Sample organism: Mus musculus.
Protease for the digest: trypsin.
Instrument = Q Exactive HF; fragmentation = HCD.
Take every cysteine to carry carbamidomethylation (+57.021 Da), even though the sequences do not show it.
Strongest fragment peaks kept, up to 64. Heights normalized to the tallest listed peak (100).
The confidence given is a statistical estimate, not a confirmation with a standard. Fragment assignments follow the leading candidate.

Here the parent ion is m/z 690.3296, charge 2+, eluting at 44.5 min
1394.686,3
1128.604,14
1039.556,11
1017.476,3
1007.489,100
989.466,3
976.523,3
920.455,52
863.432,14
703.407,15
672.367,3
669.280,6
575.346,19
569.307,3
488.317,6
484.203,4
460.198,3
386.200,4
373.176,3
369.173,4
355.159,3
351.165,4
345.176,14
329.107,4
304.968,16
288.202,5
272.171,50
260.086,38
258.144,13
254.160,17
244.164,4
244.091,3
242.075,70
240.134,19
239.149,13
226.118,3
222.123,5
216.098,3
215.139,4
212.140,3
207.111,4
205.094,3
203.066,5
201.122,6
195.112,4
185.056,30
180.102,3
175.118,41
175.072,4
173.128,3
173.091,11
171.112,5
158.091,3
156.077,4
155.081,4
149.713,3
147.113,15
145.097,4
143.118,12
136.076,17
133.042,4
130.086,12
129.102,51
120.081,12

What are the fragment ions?
y1 +R	175.12
y2 +L	288.20
y4 +SL	488.32
y5 +S	575.35
y6 +Q	703.41
y7 +C	863.43
y8 +G	920.46
y9 +S	1007.49
b2 +DS	203.07
b3 +G	260.09
b5 +LS	460.20
y1-NH3	158.09
b2-H2O	185.06
b3-H2O	242.08
b4-H2O	355.16
a2	175.07
GL-CO internal	143.12
GL internal	171.11
LS-CO internal	173.13
LS internal	201.12
QS internal	216.10
SGL-H2O internal	240.13
SGL internal	258.14
SGLS internal	345.18
Imm-C(cam)	133.04

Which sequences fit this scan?
DSGLSGCQSSLLR
Chance of being right: 99%

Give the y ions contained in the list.
y1, y2, y4, y5, y6, y7, y8 and y9.